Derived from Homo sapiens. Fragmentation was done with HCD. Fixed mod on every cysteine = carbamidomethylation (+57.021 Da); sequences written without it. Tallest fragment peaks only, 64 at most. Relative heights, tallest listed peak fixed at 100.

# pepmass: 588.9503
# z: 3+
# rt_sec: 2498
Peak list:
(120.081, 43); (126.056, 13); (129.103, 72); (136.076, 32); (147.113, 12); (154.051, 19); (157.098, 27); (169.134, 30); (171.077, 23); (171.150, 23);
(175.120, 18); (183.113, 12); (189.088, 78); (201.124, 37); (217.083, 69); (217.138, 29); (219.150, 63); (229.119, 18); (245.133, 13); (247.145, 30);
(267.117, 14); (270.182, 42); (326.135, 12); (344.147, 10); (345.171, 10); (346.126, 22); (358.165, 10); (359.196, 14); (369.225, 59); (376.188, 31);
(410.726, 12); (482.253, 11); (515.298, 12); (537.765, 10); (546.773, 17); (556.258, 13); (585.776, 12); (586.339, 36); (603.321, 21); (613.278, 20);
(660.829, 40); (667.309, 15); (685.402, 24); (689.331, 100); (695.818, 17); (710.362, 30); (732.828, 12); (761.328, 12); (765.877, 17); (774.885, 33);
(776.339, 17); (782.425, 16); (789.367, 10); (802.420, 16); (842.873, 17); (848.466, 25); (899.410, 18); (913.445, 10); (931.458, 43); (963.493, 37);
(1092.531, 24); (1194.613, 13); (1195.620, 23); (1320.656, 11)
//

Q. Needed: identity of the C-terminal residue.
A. That is lysine (K).

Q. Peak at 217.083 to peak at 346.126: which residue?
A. Delta = 129.043; match: glutamate (E) (residue mass 129.043).

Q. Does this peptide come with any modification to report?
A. The answer is no.

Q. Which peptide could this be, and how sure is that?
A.
1. SEEVDLEDYVARPDK: 99%

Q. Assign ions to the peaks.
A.
ion	m/z
y1-H2O+	129.103
imm(Y)	136.076
y1+	147.113
a2+	189.088
b2+	217.083
int. EVD-H2O	326.135
int. EVD	344.147
b3+	346.126
int. EEV	358.165
y3+	359.196
y8++	482.253
y4+	515.298
y9-H2O++	537.765
y9++	546.773
y5+	586.339
y10++	603.321
y11++	660.829
y6+	685.402
y12++	710.362
y13-H2O++	765.877
y13++	774.885
y7+	848.466
y8+	963.493
y9+	1092.531
y11+	1320.656

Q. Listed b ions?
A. b2 and b3.

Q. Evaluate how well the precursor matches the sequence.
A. The error is +4.4 ppm relative to the theoretical m/z of 588.9477.

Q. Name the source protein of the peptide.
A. 26S proteasome regulatory subunit 6B (PSMC4, P43686), residues 355 to 369.